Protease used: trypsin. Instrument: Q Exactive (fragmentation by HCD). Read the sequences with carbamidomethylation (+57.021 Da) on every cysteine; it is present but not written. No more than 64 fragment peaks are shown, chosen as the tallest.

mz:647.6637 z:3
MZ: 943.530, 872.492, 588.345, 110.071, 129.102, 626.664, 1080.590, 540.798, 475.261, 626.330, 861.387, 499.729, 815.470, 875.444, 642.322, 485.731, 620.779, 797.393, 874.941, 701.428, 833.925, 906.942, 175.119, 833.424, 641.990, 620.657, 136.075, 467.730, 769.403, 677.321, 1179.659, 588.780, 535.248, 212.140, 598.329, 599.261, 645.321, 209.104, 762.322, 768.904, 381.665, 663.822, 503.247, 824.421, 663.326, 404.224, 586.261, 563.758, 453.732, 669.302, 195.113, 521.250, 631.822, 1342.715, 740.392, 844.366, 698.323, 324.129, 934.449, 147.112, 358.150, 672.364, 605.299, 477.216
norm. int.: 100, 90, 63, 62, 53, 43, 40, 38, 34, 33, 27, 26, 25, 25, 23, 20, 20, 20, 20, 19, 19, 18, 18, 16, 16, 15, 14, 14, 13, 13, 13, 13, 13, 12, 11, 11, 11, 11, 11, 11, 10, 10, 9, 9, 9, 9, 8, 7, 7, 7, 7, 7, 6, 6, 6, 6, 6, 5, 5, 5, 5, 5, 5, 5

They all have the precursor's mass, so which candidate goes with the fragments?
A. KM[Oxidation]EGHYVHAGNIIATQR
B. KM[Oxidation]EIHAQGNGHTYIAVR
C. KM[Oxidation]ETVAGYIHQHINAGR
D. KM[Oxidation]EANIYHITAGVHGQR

A. Count of matched b and y ions: 25 for A, 4 for B, 5 for C and 4 for D.

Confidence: 0.99
Peak labels: imm(H) at 110.071 | imm(Y) at 136.075 | y1 at 175.119 | HA internal at 209.104 | b2-CH4SO at 212.140 | EGH internal at 324.129 | GHY internal at 358.150 | b6++ at 381.665 | y3 at 404.224 | y4 at 475.261 | b8++ at 499.729 | b9++ at 535.248 | y10++ at 540.798 | b10++ at 563.758 | y5 at 588.345 | b5 at 599.261 | b11++ at 620.779 | prec-CH4SO+++ at 626.330 | prec-CH4SO+++ iso1 at 626.664 | prec-NH3+++ at 641.990 | prec-NH3+++ iso1 at 642.322 | b12++ at 677.321 | b6-CH4SO at 698.323 | y6 at 701.428 | y13++ at 740.392 | b6 at 762.322 | y14++ at 768.904 | y14++ iso1 at 769.403 | b7-CH4SO at 797.393 | y7 at 815.470 | y15-H2O++ at 824.421 | y15++ at 833.424 | y15++ iso1 at 833.925 | b7-NH3 at 844.366 | b7 at 861.387 | y8 at 872.492 | y16-CH4SO++ at 874.941 | y16-CH4SO++ iso1 at 875.444 | y16++ at 906.942 | b8-CH4SO at 934.449 | y9 at 943.530 | y10 at 1080.590 | y11 at 1179.659 | y12 at 1342.715